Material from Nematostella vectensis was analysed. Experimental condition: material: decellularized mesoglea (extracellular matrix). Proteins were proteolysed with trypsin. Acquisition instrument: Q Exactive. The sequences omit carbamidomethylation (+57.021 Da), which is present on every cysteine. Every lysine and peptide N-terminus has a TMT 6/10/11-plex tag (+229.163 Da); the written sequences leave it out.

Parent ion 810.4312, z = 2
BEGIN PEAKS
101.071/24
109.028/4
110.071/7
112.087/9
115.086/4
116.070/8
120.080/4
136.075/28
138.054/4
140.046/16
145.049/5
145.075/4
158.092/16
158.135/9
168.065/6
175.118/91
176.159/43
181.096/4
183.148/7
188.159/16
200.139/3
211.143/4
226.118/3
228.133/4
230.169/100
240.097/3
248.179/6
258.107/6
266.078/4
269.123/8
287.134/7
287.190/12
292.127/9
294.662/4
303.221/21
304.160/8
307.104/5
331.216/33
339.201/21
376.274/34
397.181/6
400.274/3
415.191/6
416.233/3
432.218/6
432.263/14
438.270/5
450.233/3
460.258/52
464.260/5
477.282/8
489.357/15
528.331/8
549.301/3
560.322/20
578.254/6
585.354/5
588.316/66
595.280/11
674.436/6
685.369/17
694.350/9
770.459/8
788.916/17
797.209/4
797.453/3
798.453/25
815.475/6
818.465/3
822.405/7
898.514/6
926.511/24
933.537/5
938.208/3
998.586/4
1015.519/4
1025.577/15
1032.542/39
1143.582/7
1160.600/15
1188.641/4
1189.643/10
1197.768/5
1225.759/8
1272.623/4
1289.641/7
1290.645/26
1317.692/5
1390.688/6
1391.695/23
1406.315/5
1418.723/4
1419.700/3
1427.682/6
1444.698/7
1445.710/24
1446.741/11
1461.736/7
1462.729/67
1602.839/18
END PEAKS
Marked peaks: 101.07 is Imm-Q, 112.09 is Imm-R-NH3, 136.08 is Imm-Y, 158.09 is y1-NH3, 175.12 is y1, 183.15 is int PL-CO, 200.14 is int QV-CO, 211.14 is int PL, 226.12 is int QP, 228.13 is int QV, 230.17 is intact tag, 240.10 is int EQ-H2O, 258.11 is int EQ, 287.13 is y2-NH3, 292.13 is int YQ, 303.22 is a1, 304.16 is y2, 331.22 is b1, 339.20 is int QPL, 415.19 is y3-NH3, 432.22 is y3, 432.26 is a2, 438.27 is int PLQV, 460.26 is b2, 560.32 is a3, 578.25 is y4-NH3, 588.32 is b3, 595.28 is y4, 685.37 is b4, 694.35 is y5, 770.46 is a5, 798.45 is b5, 822.41 is y6, 898.51 is a6, 926.51 is b6, 1015.52 is y8-NH3, 1025.58 is b7, 1032.54 is y8, 1143.58 is y9-NH3, 1160.60 is y9, 1188.64 is b8, 1272.62 is y10-NH3, 1289.64 is y10
Peptide call: TEQPLQVYQER, probability 0.99
Modified residues: only the fixed ones; Calculated mass: 1618.8518 Da; Bond coverage: 10 of 10; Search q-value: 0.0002; Species: Nematostella vectensis; Measured neutral mass: 1618.848 Da; Order taken from the database: none